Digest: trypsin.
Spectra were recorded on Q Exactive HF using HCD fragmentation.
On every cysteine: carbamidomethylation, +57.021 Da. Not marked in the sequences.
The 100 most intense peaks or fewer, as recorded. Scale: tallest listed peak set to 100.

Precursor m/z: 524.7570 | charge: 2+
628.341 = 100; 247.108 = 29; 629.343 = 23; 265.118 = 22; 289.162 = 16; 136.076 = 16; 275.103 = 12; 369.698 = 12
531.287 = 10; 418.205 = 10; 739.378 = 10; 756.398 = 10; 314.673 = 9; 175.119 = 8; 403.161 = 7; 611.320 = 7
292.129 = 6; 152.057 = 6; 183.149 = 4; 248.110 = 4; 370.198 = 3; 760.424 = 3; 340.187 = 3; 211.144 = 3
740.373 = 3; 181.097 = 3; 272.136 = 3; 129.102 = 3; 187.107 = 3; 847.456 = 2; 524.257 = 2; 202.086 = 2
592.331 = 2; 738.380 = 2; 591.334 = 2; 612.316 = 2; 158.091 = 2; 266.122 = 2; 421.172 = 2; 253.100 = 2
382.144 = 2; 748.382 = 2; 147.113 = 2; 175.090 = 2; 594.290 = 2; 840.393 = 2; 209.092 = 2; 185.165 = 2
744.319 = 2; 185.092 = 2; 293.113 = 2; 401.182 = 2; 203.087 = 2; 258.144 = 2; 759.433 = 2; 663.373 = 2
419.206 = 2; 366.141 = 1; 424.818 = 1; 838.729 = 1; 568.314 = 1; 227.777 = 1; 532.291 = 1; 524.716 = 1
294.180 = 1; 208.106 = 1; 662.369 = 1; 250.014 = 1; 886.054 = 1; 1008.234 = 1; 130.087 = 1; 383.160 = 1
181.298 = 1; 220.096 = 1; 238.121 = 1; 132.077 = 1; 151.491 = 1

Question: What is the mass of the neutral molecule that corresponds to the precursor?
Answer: The neutral mass is 1047.499 Da, from (m/z − 1.00728) × 2.

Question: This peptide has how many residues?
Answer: It has 8 residues.

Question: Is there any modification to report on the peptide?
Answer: No, none.

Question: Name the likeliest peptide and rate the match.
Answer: EYQPLENR, 0.99

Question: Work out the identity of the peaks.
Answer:
175.12,y1
289.16,y2
418.21,y3
531.29,y4
628.34,y5
314.67,y5^2
756.40,y6
293.11,b2
421.17,b3
158.09,y1-NH3
272.14,y2-NH3
401.18,y3-NH3
611.32,y5-NH3
739.38,y6-NH3
369.70,y6-H2O^2
275.10,b2-H2O
403.16,b3-H2O
265.12,a2
183.15,internal PL-CO
211.14,internal PL
292.13,internal YQ
340.19,internal PLE
136.08,immonium Y
266.12,a2 iso1
370.20,y6-H2O^2 iso1
419.21,y3 iso1
532.29,y4 iso1
629.34,y5 iso1

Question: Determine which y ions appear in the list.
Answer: y1, y2, y3, y4, y5 and y6.

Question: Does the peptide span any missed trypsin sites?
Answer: The peptide contains none.